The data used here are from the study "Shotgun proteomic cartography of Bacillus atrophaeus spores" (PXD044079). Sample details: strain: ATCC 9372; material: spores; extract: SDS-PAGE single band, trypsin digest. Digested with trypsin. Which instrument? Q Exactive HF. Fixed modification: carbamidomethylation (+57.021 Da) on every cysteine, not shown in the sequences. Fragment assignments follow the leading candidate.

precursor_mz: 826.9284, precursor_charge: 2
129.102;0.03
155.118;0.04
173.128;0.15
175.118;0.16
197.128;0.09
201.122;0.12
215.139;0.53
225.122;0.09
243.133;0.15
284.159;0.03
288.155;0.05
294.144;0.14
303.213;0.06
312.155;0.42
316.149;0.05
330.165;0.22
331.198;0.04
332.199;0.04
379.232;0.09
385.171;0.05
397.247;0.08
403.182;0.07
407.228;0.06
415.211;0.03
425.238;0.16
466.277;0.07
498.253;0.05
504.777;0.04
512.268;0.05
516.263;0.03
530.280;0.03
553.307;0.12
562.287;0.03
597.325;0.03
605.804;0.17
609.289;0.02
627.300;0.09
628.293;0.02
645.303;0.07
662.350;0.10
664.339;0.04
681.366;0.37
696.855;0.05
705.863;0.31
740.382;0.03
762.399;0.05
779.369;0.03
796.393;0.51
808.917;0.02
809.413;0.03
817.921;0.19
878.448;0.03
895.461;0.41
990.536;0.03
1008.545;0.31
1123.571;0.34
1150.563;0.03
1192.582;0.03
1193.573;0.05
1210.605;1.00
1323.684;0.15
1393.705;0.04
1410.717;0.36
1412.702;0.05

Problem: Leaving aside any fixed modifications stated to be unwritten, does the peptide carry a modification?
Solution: The answer is no.

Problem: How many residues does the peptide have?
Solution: The peptide has 14 residues.

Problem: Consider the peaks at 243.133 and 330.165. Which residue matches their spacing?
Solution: Gap 87.032: serine (S), residue mass 87.032.

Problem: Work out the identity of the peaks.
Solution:
175.118 y1 +R
303.213 y2 +K
466.277 y3 +Y
553.307 y4 +S
681.366 y5 +Q
796.393 y6 +D
895.461 y7 +V
1008.545 y8 +L
504.777 y8^2
1123.571 y9 +D
562.287 y9^2
1210.605 y10 +S
605.804 y10^2
1323.684 y11 +I
662.350 y11^2
1410.717 y12 +S
705.863 y12^2
762.399 y13^2 +I
243.133 b2 +EI
330.165 b3 +S
530.280 b5 +IS
645.303 b6 +D
664.339 y5-17
779.369 y6-17
990.536 y8-18
1192.582 y10-18
1193.573 y10-17
696.855 y12-18^2
225.122 b2-18
312.155 b3-18
425.238 b4-18
512.268 b5-18
627.300 b6-18
740.382 b7-18
215.139 a2
817.921 precursor-18^2
173.128 int(IS-28)
201.122 int(IS)
288.155 int(SIS)
316.149 int(ISD)
403.182 int(SISD)

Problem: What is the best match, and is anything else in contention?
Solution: EISISDLVDQSYKR
Reliability: secure
Other possibilities: none in contention

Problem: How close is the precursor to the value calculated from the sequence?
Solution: Calculated m/z 826.9281 implies an error of +0.3 ppm.